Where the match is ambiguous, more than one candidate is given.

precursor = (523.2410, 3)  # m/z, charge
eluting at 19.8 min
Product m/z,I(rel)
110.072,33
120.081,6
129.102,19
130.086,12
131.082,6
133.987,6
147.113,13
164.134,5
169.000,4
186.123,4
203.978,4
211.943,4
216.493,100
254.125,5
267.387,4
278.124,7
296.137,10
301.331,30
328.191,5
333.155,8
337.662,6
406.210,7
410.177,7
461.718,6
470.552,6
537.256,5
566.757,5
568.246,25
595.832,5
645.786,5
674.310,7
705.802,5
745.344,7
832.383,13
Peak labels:
y1	147.113
y4	406.210
y5	537.256
y6	674.310
y6^2+	337.662
y7	745.344
y8	832.383
y14^3+	470.552
b3	296.137
b6	568.246
b7^2+	333.155
b14^2+	645.786
y1-18	129.102
y1-17	130.086
b3-18	278.124
a2	131.082
HGTN internal	410.177
immonium H	110.072
Likeliest peptide: SAHGTNPASAHMAGMK
P(correct): 0.99
Next best: none in contention
Precursor mass error: -1.2 ppm | Intensity explained: 50% | Bonds covered: 11 of 15 | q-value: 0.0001 | Organism: Mus musculus | Precursor neutral mass: 1566.701 Da

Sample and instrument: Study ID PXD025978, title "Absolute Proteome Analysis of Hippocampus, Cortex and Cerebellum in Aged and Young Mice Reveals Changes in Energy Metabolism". The sample under study is from Mus musculus. Conditions of this sample: strain: C57BL/10J; extract: SDS lysate, MED FASP LysC and trypsin digest. Proteolytic enzyme: trypsin. How were the spectra acquired? On Q Exactive HF, using HCD.